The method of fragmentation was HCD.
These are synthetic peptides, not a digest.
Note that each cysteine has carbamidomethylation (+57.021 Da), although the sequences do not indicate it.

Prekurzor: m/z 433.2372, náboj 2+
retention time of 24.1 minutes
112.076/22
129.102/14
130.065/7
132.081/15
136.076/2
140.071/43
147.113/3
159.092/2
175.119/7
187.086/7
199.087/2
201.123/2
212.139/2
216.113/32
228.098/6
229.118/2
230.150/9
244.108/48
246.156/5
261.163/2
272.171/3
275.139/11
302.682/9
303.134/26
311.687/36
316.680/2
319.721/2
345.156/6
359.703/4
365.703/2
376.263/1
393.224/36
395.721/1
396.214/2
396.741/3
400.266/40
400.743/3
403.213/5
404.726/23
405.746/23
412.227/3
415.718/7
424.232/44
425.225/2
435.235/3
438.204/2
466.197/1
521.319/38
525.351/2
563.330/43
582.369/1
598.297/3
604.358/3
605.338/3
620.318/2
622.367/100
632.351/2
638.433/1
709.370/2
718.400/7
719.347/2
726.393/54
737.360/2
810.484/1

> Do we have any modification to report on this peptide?
None to report.

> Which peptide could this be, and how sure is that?
GWTKFAR, probability 99%

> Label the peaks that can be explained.
175.119 -> y1; 246.156 -> y2; 393.224 -> y3; 521.319 -> y4; 261.163 -> y4(2+); 622.367 -> y5; 311.687 -> y5(2+); 404.726 -> y6(2+); 244.108 -> b2; 345.156 -> b3; 620.318 -> b5; 604.358 -> y5-H2O; 605.338 -> y5-NH3; 302.682 -> y5-H2O(2+); 395.721 -> y6-H2O(2+); 396.214 -> y6-NH3(2+); 216.113 -> a2; 424.232 -> parent-H2O(2+); 212.139 -> int(TK-H2O); 230.150 -> int(TK); 159.092 -> imm(W)